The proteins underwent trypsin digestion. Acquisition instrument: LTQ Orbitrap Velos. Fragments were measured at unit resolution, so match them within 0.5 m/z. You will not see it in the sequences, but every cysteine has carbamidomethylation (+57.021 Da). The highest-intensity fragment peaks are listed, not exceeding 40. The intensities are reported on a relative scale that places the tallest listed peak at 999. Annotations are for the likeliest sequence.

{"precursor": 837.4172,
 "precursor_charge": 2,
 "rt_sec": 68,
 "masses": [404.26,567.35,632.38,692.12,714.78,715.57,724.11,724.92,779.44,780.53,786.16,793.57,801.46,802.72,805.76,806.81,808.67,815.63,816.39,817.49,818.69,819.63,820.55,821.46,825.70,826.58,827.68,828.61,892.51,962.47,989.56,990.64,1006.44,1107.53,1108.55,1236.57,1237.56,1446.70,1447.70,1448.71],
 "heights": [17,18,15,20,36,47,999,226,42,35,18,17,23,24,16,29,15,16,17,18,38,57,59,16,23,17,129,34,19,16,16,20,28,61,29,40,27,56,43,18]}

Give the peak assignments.
779.44,y7
1006.44,y9 +NI
1107.53,y10 +T
1236.57,y11 +E
1446.70,y13 +PI
724.11,y13^2
567.35,b5
1108.55,y10 isotope
1237.56,y11 isotope
1447.70,y13 isotope

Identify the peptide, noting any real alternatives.
NLPIETNIM(+15.99)DLDAAK
Conf.: confident, 99%
Other possibilities: none

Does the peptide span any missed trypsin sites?
The peptide contains none.

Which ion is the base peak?
The ion observed at m/z 724.11 is y13^2. It represents the last 13 residues (PIETNIMDLDAAK), charge 2+.